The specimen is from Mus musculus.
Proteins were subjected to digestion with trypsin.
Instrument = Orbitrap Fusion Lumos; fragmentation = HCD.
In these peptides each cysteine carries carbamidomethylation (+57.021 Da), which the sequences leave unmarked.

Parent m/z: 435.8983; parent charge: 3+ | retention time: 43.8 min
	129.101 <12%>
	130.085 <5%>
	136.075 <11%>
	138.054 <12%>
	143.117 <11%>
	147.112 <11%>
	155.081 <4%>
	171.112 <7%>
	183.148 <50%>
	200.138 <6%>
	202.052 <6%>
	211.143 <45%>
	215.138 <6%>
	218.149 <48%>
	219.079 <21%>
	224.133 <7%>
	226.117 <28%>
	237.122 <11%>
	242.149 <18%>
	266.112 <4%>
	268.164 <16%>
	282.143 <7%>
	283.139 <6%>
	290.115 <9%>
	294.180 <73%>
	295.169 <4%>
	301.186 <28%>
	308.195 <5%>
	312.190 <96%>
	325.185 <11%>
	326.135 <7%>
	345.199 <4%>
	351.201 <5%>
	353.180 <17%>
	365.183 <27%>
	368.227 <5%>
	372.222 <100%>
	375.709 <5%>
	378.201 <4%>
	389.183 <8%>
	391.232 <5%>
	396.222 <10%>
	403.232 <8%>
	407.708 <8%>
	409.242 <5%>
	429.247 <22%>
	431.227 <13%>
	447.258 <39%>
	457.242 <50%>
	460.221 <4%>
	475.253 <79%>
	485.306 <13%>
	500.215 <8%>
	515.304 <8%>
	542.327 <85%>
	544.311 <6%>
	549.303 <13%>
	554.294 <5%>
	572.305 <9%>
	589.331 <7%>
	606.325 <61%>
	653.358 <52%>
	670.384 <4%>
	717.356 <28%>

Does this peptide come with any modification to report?
Yes, it carries oxidation on M10.

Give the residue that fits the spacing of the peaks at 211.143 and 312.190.
It works out to 101.047, which fits threonine (T) (residue mass 101.048).

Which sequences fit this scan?
PITYPQGLAM[Oxidation]AK (near certain)

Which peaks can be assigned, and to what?
129.10 y1-H2O | 130.09 y1-NH3 | 136.08 imm Y | 143.12 int. GL-CO | 147.11 y1 | 171.11 int. GL | 183.15 a2 | 200.14 y2-H2O | 211.14 b2 | 215.14 int. IT | 218.15 y2 | 219.08 int. AM[Oxidation] | 226.12 int. PQ | 242.15 int. GLA | 283.14 int. PQG | 290.12 int. AM[Oxidation]A | 294.18 b3-H2O | 301.19 y3-CH4SO | 312.19 b3 | 365.18 y3 | 372.22 y4-CH4SO | 378.20 int. ITY | 389.18 int. YPQ | 396.22 int. PQGL | 407.71 y8-NH3++ | 447.26 a4 | 457.24 b4-H2O | 475.25 b4 | 485.31 y5-CH4SO | 542.33 y6-CH4SO | 544.31 a5 | 549.30 y5 | 554.29 b5-H2O | 572.31 b5 | 606.33 y6 | 670.38 y7-CH4SO | 717.36 y7-NH3

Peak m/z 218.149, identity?
Identity of m/z 218.149: y2 - the last 2 residues (AK), charge 1+.

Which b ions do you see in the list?
b2, b3, b4 and b5.

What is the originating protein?
Ras-related C3 botulinum toxin substrate 1 (Rac1, P63001), residues 136 to 147.